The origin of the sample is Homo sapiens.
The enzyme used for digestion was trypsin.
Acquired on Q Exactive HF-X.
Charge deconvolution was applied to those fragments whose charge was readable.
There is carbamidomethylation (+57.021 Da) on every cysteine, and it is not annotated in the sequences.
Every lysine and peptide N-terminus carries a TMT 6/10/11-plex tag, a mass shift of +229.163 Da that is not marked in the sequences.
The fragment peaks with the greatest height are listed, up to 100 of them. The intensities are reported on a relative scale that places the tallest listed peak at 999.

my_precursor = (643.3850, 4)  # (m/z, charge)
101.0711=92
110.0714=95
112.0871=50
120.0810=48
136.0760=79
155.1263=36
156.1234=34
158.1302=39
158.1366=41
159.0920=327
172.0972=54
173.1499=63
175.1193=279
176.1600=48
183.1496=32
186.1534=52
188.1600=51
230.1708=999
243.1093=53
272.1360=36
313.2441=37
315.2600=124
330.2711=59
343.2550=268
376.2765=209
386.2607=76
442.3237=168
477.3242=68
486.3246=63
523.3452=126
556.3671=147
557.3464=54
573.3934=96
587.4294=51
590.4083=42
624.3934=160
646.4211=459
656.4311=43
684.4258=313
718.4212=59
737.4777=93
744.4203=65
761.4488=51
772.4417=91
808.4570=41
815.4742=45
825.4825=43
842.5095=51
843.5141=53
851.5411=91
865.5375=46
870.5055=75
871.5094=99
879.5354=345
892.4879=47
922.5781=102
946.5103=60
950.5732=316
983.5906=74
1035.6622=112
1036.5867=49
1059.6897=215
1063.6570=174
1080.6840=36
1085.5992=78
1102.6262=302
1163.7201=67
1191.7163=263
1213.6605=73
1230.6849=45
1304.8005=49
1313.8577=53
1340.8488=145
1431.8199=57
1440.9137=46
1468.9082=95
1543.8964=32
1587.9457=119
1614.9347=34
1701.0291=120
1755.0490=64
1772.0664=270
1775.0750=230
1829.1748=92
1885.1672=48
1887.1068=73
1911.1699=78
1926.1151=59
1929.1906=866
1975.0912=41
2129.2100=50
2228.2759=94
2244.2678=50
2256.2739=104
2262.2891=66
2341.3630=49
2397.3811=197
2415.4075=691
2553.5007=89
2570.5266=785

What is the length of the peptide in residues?
The peptide is 15 residues long.

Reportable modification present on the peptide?
No, there is none to report.

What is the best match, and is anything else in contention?
LVNQWIKQPLMDKNR
P(correct): 99%

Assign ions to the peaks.
230.1708 whole tag | 2570.5266 parent | 646.4211 y3 | 159.0920 imm(W) | 684.4258 b4 | 1102.6262 y7 | 175.1193 y1 | 343.2550 b1 | 442.3237 b2 | 556.3671 b3 | 1340.8488 b7 | 315.2600 a1 | 1701.0291 y10 | 1587.9457 y9 | 1468.9082 b8 | 2228.2759 y14 | 101.0711 imm(Q) | 1085.5992 y7-17 | 870.5055 b5 | 983.5906 b6 | 1887.1068 y11 | 1213.6605 y8-17 | 744.4203 y4-17 | 842.5095 y10-17^2 | 761.4488 y4 | 112.0871 imm(R-17) | 2129.2100 y13 | 892.4879 y5 | 1440.9137 a8 | 1230.6849 y8 | 656.4311 a4 | 272.1360 y2-17

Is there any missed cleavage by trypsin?
n = 2; after K7 and K13.

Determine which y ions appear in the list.
y1, y3, y4, y5, y7, y8, y9, y10, y11, y13 and y14.

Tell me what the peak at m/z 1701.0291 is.
The peak at m/z 1701.0291 is y10: the last 10 residues (IKQPLMDKNR), charge 1+.